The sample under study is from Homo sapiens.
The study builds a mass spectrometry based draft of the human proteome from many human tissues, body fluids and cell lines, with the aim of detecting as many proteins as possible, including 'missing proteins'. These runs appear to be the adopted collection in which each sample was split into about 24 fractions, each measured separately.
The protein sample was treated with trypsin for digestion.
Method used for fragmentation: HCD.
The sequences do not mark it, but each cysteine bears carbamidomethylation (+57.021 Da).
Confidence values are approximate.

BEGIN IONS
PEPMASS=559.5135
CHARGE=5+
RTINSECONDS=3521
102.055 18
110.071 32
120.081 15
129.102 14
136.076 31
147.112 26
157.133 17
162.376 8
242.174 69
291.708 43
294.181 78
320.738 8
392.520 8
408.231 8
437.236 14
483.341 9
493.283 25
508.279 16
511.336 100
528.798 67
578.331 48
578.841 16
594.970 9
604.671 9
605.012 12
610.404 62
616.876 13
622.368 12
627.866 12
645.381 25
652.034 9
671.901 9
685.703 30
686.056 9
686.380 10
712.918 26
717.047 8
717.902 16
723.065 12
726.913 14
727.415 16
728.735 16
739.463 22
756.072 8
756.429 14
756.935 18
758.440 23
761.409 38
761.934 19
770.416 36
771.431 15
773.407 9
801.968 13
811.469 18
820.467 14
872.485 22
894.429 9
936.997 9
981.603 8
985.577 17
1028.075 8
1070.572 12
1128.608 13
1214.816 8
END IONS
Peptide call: ALRGLVETAAHLGYSVVAINHIVDFK
Assignment confidence: very strong
Mods: none
Precursor error: -0.9 ppm
Matched intensity: 57%
Bond coverage: 14 of 25
Species: Homo sapiens
Residues whose order the peaks leave open: A1-L5, H11-G13, I19-I22, V23-D24
Fragment matches:
- y1, 147.112
- y2, 294.181
- y4, 508.279
- y8++, 493.283
- y9++, 528.798
- y10++, 578.331
- y11++, 627.866
- y16+++, 604.671
- y18+++, 652.034
- y19++, 1028.075
- y19+++, 685.703
- b5, 511.336
- b6, 610.404
- b13++, 645.381
- b14++, 726.913
- b15++, 770.416
- y1-H2O, 129.102
- b14-H2O++, 717.902
- b15-H2O++, 761.409
- a2, 157.133
- a5, 483.341
- imm E, 102.055
- imm H, 110.071
- imm F, 120.081
- imm Y, 136.076
- b14++ iso1, 727.415